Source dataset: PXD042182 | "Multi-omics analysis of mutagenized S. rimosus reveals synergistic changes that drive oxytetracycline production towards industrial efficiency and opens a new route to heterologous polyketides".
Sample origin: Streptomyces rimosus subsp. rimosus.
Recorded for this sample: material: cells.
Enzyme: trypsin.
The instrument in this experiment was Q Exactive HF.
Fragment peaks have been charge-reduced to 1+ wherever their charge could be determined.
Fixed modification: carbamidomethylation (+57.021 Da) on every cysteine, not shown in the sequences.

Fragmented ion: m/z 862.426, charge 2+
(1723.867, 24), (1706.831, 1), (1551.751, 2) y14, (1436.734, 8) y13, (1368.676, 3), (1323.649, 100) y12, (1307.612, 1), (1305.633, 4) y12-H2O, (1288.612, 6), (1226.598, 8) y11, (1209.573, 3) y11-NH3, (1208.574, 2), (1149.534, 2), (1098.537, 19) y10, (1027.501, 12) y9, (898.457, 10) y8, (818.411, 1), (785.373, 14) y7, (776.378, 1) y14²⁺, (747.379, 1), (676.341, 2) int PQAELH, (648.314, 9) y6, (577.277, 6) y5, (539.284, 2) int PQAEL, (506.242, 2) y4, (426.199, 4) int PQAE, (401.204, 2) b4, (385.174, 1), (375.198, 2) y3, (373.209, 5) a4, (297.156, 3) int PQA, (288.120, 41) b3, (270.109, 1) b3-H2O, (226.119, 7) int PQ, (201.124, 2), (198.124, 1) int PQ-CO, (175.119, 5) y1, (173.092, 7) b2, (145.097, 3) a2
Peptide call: TADLPQAELHAAMAER [0.99]
PTMs: none
Molecular formula: C72H118N22O25S
Monoisotopic mass: 1722.8359 Da
Cleavages seen: 13 of 15
Protein's organism: Streptomyces rimosus
Observed mass: 1722.837 Da
Residues the ladder does not order: T1-A2, A14-E15